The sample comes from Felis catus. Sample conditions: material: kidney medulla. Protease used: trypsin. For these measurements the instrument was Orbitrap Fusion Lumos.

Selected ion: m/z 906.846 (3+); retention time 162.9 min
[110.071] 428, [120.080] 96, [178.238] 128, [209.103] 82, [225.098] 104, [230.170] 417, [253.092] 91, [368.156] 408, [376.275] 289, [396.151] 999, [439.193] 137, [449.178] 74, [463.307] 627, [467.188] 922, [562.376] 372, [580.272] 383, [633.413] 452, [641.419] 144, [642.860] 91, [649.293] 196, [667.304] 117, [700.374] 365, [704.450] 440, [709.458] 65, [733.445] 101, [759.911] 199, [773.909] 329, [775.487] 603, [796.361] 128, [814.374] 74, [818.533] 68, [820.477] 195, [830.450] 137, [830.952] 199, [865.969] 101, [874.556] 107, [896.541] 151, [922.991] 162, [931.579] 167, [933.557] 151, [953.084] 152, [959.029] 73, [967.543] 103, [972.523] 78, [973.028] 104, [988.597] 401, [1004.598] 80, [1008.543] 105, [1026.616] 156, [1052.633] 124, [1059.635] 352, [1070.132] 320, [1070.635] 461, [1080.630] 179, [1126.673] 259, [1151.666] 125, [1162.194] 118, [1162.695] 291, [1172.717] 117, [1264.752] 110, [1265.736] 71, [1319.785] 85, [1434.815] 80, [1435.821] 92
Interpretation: (+42.01)-TDHALSFLK(+229.16)DFLAGGVAAAVSK(+229.16)
P(correct): 99%
Also possible: none in contention
PTMs: acetylation on the N-terminus, a TMT 6/10/11-plex tag on K9 and a TMT 6/10/11-plex tag on K22
Calculated monoisotopic mass: 2717.5158 Da
Intensity explained: 87%
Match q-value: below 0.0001
From protein: ADP/ATP translocase (SLC25A4, A0ABI7X1I6)
Position in protein: 2-23
Precursor neutral mass: 2717.516 Da
Residues whose order the peaks leave open: T1-H3
Peak annotations: 376.275 = y1; 463.307 = y2; 562.376 = y3; 633.413 = y4; 704.450 = y5; 775.487 = y6; 874.556 = y7; 931.579 = y8; 988.597 = y9; 1059.635 = y10; 1172.717 = y11; 1319.785 = y12; 1434.815 = y13; 896.541 = y14++; 953.084 = y15++; 1026.616 = y16++; 1070.132 = y17++; 1126.673 = y18++; 1162.194 = y19++; 396.151 = b3; 467.188 = b4; 580.272 = b5; 667.304 = b6; 814.374 = b7; 642.860 = b9++; 700.374 = b10++; 773.909 = b11++; 830.450 = b12++; 865.969 = b13++; 922.991 = b15++; 972.523 = b16++; 449.178 = b4-H2O; 649.293 = b6-H2O; 796.361 = b7-H2O; 368.156 = a3; 439.193 = a4; 209.103 = int(HA); 225.098 = int(DH-CO); 253.092 = int(DH); 733.445 = int(FLK(+229.16)D); 110.071 = imm. H; 120.080 = imm. F; 230.170 = intact tag; 830.952 = b12++ isotope; 973.028 = b16++ isotope; 1070.635 = y17++ isotope; 1162.695 = y19++ isotope; 1435.821 = y13 isotope